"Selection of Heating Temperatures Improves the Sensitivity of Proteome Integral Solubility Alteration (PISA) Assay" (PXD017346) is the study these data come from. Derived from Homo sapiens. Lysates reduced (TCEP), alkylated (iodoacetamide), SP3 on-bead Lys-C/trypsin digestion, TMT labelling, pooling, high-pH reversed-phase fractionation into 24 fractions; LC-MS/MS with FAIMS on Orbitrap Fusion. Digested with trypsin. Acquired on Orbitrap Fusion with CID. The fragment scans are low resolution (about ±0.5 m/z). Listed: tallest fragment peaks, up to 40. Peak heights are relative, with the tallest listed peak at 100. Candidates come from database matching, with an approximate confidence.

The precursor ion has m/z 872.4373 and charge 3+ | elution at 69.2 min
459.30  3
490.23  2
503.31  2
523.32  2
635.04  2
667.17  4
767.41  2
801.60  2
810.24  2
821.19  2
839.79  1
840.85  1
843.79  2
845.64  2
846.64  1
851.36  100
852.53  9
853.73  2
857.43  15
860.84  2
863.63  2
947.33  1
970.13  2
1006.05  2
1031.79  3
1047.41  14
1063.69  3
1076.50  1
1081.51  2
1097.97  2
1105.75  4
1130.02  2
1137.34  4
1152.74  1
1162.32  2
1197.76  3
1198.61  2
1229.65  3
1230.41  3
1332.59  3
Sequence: (+229.16)-LFPYALAFMPPGYEEDM(+15.99)K(+229.16) + a sodium ion in place of a proton (+21.982 Da) (site open) [40%]
Neutral mass: 2614.290 Da
Assignments: 1047.41 (b16^2), 1137.34 (y17^2), 667.17 (y9^2), 1332.59 (y9), 1063.69 (y16^2), 490.23 (b2), 1006.05 (y15-H2O^2)